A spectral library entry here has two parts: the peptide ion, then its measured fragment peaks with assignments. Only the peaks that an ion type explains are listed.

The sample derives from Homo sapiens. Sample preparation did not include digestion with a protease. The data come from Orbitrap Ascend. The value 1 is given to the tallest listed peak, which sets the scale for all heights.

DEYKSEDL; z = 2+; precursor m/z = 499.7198
ion 132.10: 0.141 "y1"
ion 136.08: 0.564 "Imm-Y"
ion 217.08: 1.000 "a2"
ion 227.07: 0.068 "b2-H2O"
ion 229.12: 0.077 "y2-H2O"
ion 245.08: 0.592 "b2"
ion 247.13: 0.055 "y2"
ion 463.20: 0.090 "y4"
ion 591.30: 0.131 "y5"
ion 623.27: 0.100 "b5"
ion 736.36: 0.104 "y6-H2O"
ion 754.35: 0.627 "y6"
ion 849.33: 0.113 "b7-H2O"
ion 867.34: 0.448 "b7"
Certainty: 99%

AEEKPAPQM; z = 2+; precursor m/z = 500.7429
ion 150.06: 0.428 "y1"
ion 173.09: 1.000 "a2"
ion 201.09: 0.550 "b2"
ion 358.14: 0.607 "y3-NH3"
ion 375.17: 0.457 "y3"
ion 626.32: 0.869 "b6"
ion 723.37: 0.791 "b7"
ion 783.38: 0.311 "y7-NH3"
ion 800.40: 0.959 "y7"
ion 851.43: 0.417 "b8"
Certainty: 98%

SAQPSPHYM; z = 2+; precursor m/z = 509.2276
ion 110.07: 0.061 "Imm-H"
ion 131.08: 0.294 "a2"
ion 136.08: 0.065 "Imm-Y"
ion 150.06: 0.010 "y1"
ion 159.08: 0.109 "b2"
ion 200.10: 0.036 "AQ internal"
ion 207.12: 0.022 "PH-CO internal"
ion 226.12: 0.013 "QP internal"
ion 235.12: 0.182 "PH internal"
ion 259.14: 0.013 "a3"
ion 287.14: 0.055 "b3"
ion 301.13: 0.023 "HY internal"
ion 313.12: 0.040 "y2"
ion 317.64: 0.015 "y5++"
ion 398.18: 0.028 "PHY internal"
ion 419.20: 0.118 "PSPH internal"
ion 450.18: 0.139 "y3"
ion 547.23: 0.416 "y4"
ion 582.27: 0.174 "PSPHY internal"
ion 634.27: 0.086 "y5"
ion 713.31: 0.122 "y6-H2O"
ion 731.32: 1.000 "y6"
ion 841.37: 0.361 "y7-H2O"
ion 842.35: 0.169 "y7-NH3"
Certainty: 99%

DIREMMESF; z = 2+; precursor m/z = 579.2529
ion 120.08: 0.402 "Imm-F"
ion 166.09: 0.405 "y1"
ion 199.07: 0.018 "ES-H2O internal"
ion 201.12: 0.083 "a2"
ion 217.08: 0.015 "ES internal"
ion 229.12: 0.013 "b2"
ion 233.10: 0.018 "EM-CO internal"
ion 235.11: 0.079 "y2-H2O"
ion 253.12: 0.373 "y2"
ion 261.09: 0.039 "EM internal"
ion 348.12: 0.011 "MES internal"
ion 364.15: 0.022 "y3-H2O"
ion 385.22: 0.028 "b3"
ion 453.20: 0.018 "b7++"
ion 486.27: 0.012 "a4"
ion 487.71: 0.014 "b8-H2O++"
ion 496.71: 0.013 "b8++"
ion 497.24: 0.015 "b4-NH3"
ion 512.73: 0.012 "y8-H2O++"
ion 514.26: 0.047 "b4"
ion 530.28: 0.029 "IREM internal"
ion 570.25: 0.026 "precursor-H2O++"
ion 617.31: 0.055 "a5"
ion 628.28: 0.012 "b5-NH3"
ion 645.30: 0.245 "b5"
ion 748.35: 0.136 "a6"
ion 776.34: 0.438 "b6"
ion 877.39: 0.309 "a7"
ion 888.35: 0.013 "b7-NH3"
ion 905.39: 1.000 "b7"
ion 929.39: 0.068 "y7"
ion 964.42: 0.123 "a8"
ion 974.41: 0.191 "b8-H2O"
ion 992.42: 0.476 "b8"
Certainty: 99%